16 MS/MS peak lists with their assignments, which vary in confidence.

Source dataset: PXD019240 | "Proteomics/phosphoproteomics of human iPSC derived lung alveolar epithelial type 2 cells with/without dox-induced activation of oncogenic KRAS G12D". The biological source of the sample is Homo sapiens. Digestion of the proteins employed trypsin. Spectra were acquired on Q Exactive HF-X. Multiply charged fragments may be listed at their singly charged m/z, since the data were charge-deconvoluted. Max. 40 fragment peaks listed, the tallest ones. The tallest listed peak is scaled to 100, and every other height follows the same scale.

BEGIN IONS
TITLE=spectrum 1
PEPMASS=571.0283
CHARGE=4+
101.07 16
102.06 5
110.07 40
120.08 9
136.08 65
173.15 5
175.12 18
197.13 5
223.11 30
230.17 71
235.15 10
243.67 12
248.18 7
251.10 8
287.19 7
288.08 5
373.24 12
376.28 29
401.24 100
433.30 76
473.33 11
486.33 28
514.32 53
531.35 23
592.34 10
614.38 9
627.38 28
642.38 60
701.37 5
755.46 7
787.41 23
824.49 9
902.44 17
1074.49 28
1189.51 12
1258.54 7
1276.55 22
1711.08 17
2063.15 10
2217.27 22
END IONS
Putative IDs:
* (+229.16)-GNIQLSYSDGDDC(+57.02)GHGK(+229.16): 0.99
Modified residues: a TMT 6/10/11-plex tag on the N-terminus, carbamidomethylation on C13 and a TMT 6/10/11-plex tag on K17
Protein match: Cation-independent mannose-6-phosphate receptor (IGF2R, P11717)
Fragment assignments: 376.28 is y1 | 433.30 is y2 | 627.38 is y4 | 787.41 is y5 | 902.44 is y6 | 1074.49 is y8 | 1189.51 is y9 | 1276.55 is y10 | 287.19 is b1 | 401.24 is b2 | 514.32 is b3 | 642.38 is b4 | 755.46 is b5 | 1258.54 is y10-H2O | 824.49 is b6-H2O | 373.24 is a2 | 486.33 is a3 | 614.38 is a4 | 223.11 is int SY-CO | 251.10 is int SY | 288.08 is int DGD | 101.07 is immonium Q | 110.07 is immonium H | 136.08 is immonium Y | 230.17 is cleaved tag

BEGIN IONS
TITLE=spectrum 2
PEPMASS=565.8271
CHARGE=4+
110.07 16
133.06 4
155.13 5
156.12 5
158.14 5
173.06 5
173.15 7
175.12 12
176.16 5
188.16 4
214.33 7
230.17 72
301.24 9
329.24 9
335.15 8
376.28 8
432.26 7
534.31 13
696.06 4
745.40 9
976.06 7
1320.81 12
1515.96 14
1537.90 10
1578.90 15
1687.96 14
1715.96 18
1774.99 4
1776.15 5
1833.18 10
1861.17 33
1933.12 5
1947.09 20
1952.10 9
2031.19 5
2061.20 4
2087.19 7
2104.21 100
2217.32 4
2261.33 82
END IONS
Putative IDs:
* (+229.16)-SSSK(+229.16)K(+229.16)DEEHILSGR: 0.90
Modified residues: a TMT 6/10/11-plex tag on the N-terminus, a TMT 6/10/11-plex tag on K4 and a TMT 6/10/11-plex tag on K5
Protein match: GPALPP motifs-containing protein 1 (GPALPP1, Q8IXQ4)
Fragment assignments: 175.12 is y1 | 432.26 is y4 | 1320.81 is b6 | 1578.90 is b8 | 1715.96 is b9 | 696.06 is b13(3+) | 1687.96 is a9 | 110.07 is immonium H | 230.17 is cleaved tag

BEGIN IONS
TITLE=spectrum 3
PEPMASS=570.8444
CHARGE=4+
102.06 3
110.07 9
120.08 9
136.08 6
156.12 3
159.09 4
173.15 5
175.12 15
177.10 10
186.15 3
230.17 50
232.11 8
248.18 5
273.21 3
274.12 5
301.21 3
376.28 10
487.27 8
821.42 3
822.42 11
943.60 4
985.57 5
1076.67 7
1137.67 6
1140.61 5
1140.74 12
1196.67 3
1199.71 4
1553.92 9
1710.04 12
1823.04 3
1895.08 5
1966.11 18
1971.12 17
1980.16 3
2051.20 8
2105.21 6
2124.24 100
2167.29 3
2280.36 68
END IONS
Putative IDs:
* (+229.16)-AGEIWK(+229.16)GMSK(+229.16)EK(+229.16): 0.90
Modified residues: a TMT 6/10/11-plex tag on the N-terminus, a TMT 6/10/11-plex tag on K6, a TMT 6/10/11-plex tag on K10 and a TMT 6/10/11-plex tag on K12
Protein match: FACT complex subunit SSRP1 (SSRP1, Q08945)
Fragment assignments: 376.28 is y1 | 1137.67 is y6 | 1980.16 is y11 | 301.21 is b1 | 487.27 is b3 | 273.21 is a1 | 2280.36 is prec | 102.06 is immonium E | 159.09 is immonium W | 230.17 is cleaved tag

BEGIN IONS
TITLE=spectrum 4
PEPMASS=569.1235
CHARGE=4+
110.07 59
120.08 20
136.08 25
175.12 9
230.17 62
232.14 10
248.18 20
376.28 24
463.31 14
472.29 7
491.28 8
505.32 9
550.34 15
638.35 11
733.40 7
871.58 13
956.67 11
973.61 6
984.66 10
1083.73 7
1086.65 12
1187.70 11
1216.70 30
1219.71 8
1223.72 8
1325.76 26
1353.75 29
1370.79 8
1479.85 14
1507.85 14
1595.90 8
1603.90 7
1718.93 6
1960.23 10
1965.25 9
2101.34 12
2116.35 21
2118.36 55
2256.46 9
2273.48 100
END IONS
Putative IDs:
* (+229.16)-K(+229.16)LGNLVK(+229.16)NTLEK(+229.16): 0.90
Modified residues: a TMT 6/10/11-plex tag on the N-terminus, a TMT 6/10/11-plex tag on K1, a TMT 6/10/11-plex tag on K7 and a TMT 6/10/11-plex tag on K12
Protein match: BRO1 domain-containing protein BROX (BROX, Q5VW32)
Fragment assignments: 376.28 is y1 | 505.32 is y2 | 871.58 is b4 | 984.66 is b5 | 1083.73 is b6 | 956.67 is a5 | 2273.48 is prec | 230.17 is cleaved tag

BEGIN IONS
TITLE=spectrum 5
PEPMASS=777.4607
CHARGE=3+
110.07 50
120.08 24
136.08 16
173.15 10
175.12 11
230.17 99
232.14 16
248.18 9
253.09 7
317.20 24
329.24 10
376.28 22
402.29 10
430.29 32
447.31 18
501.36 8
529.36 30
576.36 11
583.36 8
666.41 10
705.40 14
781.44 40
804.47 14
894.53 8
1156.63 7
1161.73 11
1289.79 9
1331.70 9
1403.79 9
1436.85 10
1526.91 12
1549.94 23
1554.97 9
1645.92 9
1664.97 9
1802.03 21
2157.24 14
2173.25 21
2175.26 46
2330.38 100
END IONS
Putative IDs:
* (+229.16)-SLVHDLFQK(+229.16)VEEAK(+229.16): 0.99
Modified residues: a TMT 6/10/11-plex tag on the N-terminus, a TMT 6/10/11-plex tag on K9 and a TMT 6/10/11-plex tag on K14
Protein match: Structural maintenance of chromosomes protein 4 (SMC4, Q9NTJ3)
Fragment assignments: 376.28 is y1 | 447.31 is y2 | 576.36 is y3 | 705.40 is y4 | 804.47 is y5 | 1161.73 is y6 | 1289.79 is y7 | 1436.85 is y8 | 1549.94 is y9 | 1664.97 is y10 | 1802.03 is y11 | 317.20 is b1 | 430.29 is b2 | 529.36 is b3 | 666.41 is b4 | 781.44 is b5 | 894.53 is b6 | 1526.91 is b9 | 402.29 is a2 | 501.36 is a3 | 2330.38 is prec | 253.09 is int HD | 110.07 is immonium H | 120.08 is immonium F | 230.17 is cleaved tag

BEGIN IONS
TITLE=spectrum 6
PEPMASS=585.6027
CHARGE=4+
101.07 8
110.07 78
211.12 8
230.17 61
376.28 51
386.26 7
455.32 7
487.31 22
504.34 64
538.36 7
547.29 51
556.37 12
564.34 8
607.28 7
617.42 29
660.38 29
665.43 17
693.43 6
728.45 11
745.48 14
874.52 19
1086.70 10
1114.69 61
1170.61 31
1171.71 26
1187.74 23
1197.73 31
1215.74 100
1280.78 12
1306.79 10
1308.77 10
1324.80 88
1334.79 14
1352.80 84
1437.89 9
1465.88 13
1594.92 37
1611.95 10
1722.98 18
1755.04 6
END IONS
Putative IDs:
* (+229.16)-STELPK(+229.16)THIEQIQK(+229.16): 0.99
Modified residues: a TMT 6/10/11-plex tag on the N-terminus, a TMT 6/10/11-plex tag on K6 and a TMT 6/10/11-plex tag on K14
Protein match: Protein SCAF11 (SCAF11, Q99590)
Fragment assignments: 376.28 is y1 | 504.34 is y2 | 617.42 is y3 | 745.48 is y4 | 874.52 is y5 | 547.29 is b3 | 660.38 is b4 | 1114.69 is b6 | 1215.74 is b7 | 1352.80 is b8 | 1465.88 is b9 | 1594.92 is b10 | 1722.98 is b11 | 487.31 is y2-NH3 | 728.45 is y4-NH3 | 1197.73 is b7-H2O | 1334.79 is b8-H2O | 1086.70 is a6 | 1187.74 is a7 | 1324.80 is a8 | 1437.89 is a9 | 455.32 is int PK(+229.16) | 538.36 is int PK(+229.16)T-H2O | 556.37 is int PK(+229.16)T | 693.43 is int PK(+229.16)TH | 101.07 is immonium Q | 110.07 is immonium H | 230.17 is cleaved tag

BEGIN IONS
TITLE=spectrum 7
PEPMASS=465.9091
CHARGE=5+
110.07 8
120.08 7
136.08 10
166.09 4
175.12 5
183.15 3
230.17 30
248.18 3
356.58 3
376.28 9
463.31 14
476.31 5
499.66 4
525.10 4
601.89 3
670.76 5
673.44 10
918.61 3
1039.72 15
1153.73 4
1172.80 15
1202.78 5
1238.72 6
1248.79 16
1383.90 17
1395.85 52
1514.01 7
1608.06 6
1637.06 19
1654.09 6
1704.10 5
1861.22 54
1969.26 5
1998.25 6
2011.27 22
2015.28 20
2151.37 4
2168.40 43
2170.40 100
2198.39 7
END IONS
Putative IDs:
* (+229.16)-EVK(+229.16)K(+229.16)PNLRPISK(+229.16): 0.90
Modified residues: a TMT 6/10/11-plex tag on the N-terminus, a TMT 6/10/11-plex tag on K3, a TMT 6/10/11-plex tag on K4 and a TMT 6/10/11-plex tag on K12
Protein match: SH3 and PX domain-containing protein 2B (SH3PXD2B, A1X283)
Fragment assignments: 376.28 is y1 | 463.31 is y2 | 673.44 is y4 | 1153.73 is y8 | 1172.80 is b4 | 1383.90 is b6 | 499.66 is b7(3+) | 230.17 is cleaved tag

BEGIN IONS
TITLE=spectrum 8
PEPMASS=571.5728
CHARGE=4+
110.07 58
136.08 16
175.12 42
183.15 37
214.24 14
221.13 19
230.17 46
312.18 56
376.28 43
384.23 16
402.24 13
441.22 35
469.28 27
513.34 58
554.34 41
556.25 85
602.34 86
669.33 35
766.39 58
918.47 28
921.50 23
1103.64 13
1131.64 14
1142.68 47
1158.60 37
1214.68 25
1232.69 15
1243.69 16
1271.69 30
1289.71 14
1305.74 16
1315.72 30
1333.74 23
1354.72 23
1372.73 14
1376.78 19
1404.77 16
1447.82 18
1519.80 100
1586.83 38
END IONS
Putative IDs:
* (+229.16)-RELQEESGLTVDALHK(+229.16): 0.90
Modified residues: a TMT 6/10/11-plex tag on the N-terminus and a TMT 6/10/11-plex tag on K16
Protein match: Oxidized purine nucleoside triphosphate hydrolase (NUDT1, P36639)
Fragment assignments: 376.28 is y1 | 513.34 is y2 | 1158.60 is b8 | 1271.69 is b9 | 1372.73 is b10 | 1586.83 is b12 | 1354.72 is b10-H2O | 1243.69 is a9 | 110.07 is immonium H | 230.17 is cleaved tag

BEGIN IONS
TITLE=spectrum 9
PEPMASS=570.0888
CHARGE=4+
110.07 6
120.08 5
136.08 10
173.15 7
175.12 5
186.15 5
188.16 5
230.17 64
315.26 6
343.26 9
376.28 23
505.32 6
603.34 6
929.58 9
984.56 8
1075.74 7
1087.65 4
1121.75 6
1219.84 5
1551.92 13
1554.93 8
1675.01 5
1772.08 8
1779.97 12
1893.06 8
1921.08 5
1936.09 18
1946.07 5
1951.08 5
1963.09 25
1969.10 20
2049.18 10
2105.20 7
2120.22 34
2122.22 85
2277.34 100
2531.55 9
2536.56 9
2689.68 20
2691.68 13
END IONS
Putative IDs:
* (+229.16)-IMEYYEK(+229.16)K(+229.16)EK(+229.16): 0.90
Modified residues: a TMT 6/10/11-plex tag on the N-terminus, a TMT 6/10/11-plex tag on K7, a TMT 6/10/11-plex tag on K8 and a TMT 6/10/11-plex tag on K10
Fragment assignments: 376.28 is y1 | 505.32 is y2 | 1219.84 is y4 | 1675.01 is y7 | 343.26 is b1 | 603.34 is b3 | 315.26 is a1 | 2277.34 is prec | 136.08 is immonium Y | 230.17 is cleaved tag

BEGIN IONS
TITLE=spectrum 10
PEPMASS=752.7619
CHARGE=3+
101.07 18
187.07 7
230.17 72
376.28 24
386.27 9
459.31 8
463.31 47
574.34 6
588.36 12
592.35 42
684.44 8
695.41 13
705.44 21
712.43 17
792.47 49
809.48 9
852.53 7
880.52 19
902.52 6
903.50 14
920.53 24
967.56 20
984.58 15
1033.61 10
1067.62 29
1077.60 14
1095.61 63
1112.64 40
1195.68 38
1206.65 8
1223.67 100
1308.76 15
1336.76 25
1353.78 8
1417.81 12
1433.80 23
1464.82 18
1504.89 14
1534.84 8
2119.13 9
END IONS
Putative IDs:
* (+229.16)-RPSAAPASQQLQSLESK(+229.16): 0.99
Modified residues: a TMT 6/10/11-plex tag on the N-terminus and a TMT 6/10/11-plex tag on K17
Protein match: Adhesion G-protein coupled receptor G1 (ADGRG1, Q9Y653)
Fragment assignments: 376.28 is y1 | 463.31 is y2 | 592.35 is y3 | 705.44 is y4 | 792.47 is y5 | 920.53 is y6 | 1033.61 is y7 | 386.27 is b1 | 712.43 is b5 | 809.48 is b6 | 880.52 is b7 | 967.56 is b8 | 1095.61 is b9 | 1223.67 is b10 | 1336.76 is b11 | 1464.82 is b12 | 574.34 is y3-H2O | 902.52 is y6-H2O | 903.50 is y6-NH3 | 695.41 is b5-NH3 | 1077.60 is b9-H2O | 1206.65 is b10-NH3 | 684.44 is a5 | 852.53 is a7 | 1067.62 is a9 | 1195.68 is a10 | 1308.76 is a11 | 101.07 is immonium Q | 230.17 is cleaved tag

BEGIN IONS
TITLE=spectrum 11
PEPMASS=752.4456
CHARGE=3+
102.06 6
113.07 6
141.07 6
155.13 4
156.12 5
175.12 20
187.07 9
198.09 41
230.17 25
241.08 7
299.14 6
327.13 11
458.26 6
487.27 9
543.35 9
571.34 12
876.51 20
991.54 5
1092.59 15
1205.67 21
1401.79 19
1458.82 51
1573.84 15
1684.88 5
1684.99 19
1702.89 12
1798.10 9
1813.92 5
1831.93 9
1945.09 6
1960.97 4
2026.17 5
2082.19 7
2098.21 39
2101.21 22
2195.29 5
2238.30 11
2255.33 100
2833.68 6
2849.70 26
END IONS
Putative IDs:
* (+229.16)-GGGGLPPK(+229.16)K(+229.16)FGNPGER: 0.90
Modified residues: a TMT 6/10/11-plex tag on the N-terminus, a TMT 6/10/11-plex tag on K8 and a TMT 6/10/11-plex tag on K9
Protein match: Probable ATP-dependent RNA helicase DDX17 (DDX17, Q92841)
Fragment assignments: 175.12 is y1 | 1684.99 is y11 | 458.26 is b4 | 571.34 is b5 | 1798.10 is b12 | 543.35 is a5 | 2255.33 is prec | 102.06 is immonium E | 230.17 is cleaved tag

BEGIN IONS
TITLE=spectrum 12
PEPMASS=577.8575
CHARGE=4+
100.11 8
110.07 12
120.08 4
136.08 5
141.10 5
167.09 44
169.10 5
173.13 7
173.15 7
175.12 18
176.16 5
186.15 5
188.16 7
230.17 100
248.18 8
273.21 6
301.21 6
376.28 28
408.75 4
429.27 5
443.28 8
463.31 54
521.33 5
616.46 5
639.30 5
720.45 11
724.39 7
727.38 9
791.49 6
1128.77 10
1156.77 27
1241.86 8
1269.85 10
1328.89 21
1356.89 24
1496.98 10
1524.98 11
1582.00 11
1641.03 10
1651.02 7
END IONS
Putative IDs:
* (+229.16)-M(+15.99)K(+229.16)K(+229.16)ELSPAGSISK(+229.16): 0.90
Modified residues: a TMT 6/10/11-plex tag on the N-terminus, oxidation on M1, a TMT 6/10/11-plex tag on K2, a TMT 6/10/11-plex tag on K3 and a TMT 6/10/11-plex tag on K13
Protein match: Poly(A)-specific ribonuclease PARN (PARN, O95453)
Fragment assignments: 376.28 is y1 | 463.31 is y2 | 720.45 is y5 | 791.49 is y6 | 1156.77 is b4-CH4SO | 1269.85 is b5-CH4SO | 1356.89 is b6-CH4SO | 1524.98 is b8-CH4SO | 1582.00 is b9-CH4SO | 230.17 is cleaved tag

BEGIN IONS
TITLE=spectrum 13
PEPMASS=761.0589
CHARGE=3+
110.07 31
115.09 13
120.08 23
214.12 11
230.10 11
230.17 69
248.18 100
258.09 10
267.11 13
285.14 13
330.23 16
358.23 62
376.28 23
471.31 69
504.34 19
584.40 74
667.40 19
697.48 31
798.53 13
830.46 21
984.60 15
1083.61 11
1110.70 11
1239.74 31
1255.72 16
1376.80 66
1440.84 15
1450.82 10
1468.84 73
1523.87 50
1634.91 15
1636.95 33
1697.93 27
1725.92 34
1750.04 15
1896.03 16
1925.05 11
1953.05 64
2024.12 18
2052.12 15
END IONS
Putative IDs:
* (+229.16)-LSNTQGVVSAFSTMMSVHR: 0.60
* (+229.16)-PAEDMEEEQAFK(+229.16)RSR: 0.15
The fragments do not clearly separate these candidates.
Fragment assignments, taking the likeliest candidate: 830.46 is b6 | 110.07 is immonium H | 120.08 is immonium F | 230.17 is cleaved tag

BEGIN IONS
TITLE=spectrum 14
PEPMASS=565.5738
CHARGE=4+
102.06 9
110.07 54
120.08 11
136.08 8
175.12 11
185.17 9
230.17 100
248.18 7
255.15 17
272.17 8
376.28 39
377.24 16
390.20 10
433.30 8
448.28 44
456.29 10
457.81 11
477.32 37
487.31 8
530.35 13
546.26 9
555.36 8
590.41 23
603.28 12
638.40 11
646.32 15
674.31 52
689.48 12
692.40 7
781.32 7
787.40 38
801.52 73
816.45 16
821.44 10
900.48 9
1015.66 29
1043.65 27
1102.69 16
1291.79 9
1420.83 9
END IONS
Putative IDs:
* (+229.16)-FAPFEIK(+229.16)EHM(+15.99)VLAPR: 0.99
Modified residues: a TMT 6/10/11-plex tag on the N-terminus, a TMT 6/10/11-plex tag on K7 and oxidation on M10
Protein match: Chromatin assembly factor 1 subunit A (CHAF1A, Q13111)
Fragment assignments: 175.12 is y1 | 272.17 is y2 | 456.29 is y4 | 555.36 is y5 | 377.24 is b1 | 448.28 is b2 | 692.40 is b4 | 821.44 is b5 | 1291.79 is b7 | 1420.83 is b8 | 255.15 is y2-NH3 | 638.40 is y6-CH4SO | 390.20 is int FEI | 102.06 is immonium E | 110.07 is immonium H | 120.08 is immonium F | 230.17 is cleaved tag

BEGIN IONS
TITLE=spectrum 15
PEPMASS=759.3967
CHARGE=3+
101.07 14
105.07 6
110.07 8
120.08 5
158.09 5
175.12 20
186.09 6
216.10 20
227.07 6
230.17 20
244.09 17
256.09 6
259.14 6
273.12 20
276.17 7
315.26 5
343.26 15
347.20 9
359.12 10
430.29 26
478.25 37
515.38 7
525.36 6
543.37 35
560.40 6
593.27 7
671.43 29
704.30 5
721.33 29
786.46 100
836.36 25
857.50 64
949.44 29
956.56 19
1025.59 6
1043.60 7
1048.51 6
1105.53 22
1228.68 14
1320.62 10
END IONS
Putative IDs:
* (+229.16)-LSLQDAVSQGVIDQDMATR: 0.99
Modified residues: a TMT 6/10/11-plex tag on the N-terminus
Protein match: Desmoplakin (DSP, P15924)
Fragment assignments: 175.12 is y1 | 276.17 is y2 | 347.20 is y3 | 478.25 is y4 | 593.27 is y5 | 721.33 is y6 | 836.36 is y7 | 949.44 is y8 | 1048.51 is y9 | 1105.53 is y10 | 1320.62 is y12 | 343.26 is b1 | 430.29 is b2 | 543.37 is b3 | 671.43 is b4 | 786.46 is b5 | 857.50 is b6 | 956.56 is b7 | 1043.60 is b8 | 1228.68 is b10 | 158.09 is y1-NH3 | 259.14 is y2-NH3 | 704.30 is y6-NH3 | 525.36 is b3-H2O | 1025.59 is b8-H2O | 315.26 is a1 | 515.38 is a3 | 186.09 is int QG | 216.10 is int SQ | 244.09 is int QD | 273.12 is int SQG | 359.12 is int DQD | 101.07 is immonium Q | 230.17 is cleaved tag

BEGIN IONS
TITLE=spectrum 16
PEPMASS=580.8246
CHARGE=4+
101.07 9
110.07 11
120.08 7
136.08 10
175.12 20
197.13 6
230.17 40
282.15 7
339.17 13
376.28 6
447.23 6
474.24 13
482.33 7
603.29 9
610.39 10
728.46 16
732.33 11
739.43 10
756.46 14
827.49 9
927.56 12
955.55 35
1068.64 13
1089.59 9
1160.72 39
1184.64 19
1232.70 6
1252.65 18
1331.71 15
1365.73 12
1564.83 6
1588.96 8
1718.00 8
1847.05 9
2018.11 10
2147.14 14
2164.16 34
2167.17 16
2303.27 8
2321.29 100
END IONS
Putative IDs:
* (+229.16)-RLQEAQLYK(+229.16)EEGNQR: 0.99
Modified residues: a TMT 6/10/11-plex tag on the N-terminus and a TMT 6/10/11-plex tag on K9
Protein match: Tetratricopeptide repeat protein 9C (TTC9C, Q8N5M4)
Fragment assignments: 175.12 is y1 | 474.24 is y4 | 603.29 is y5 | 732.33 is y6 | 1089.59 is y7 | 1252.65 is y8 | 1365.73 is y9 | 1564.83 is y11 | 756.46 is b4 | 827.49 is b5 | 955.55 is b6 | 1068.64 is b7 | 1588.96 is b9 | 1718.00 is b10 | 1847.05 is b11 | 2018.11 is b13 | 482.33 is b2-NH3 | 610.39 is b3-NH3 | 739.43 is b4-NH3 | 728.46 is a4 | 927.56 is a6 | 101.07 is immonium Q | 136.08 is immonium Y | 230.17 is cleaved tag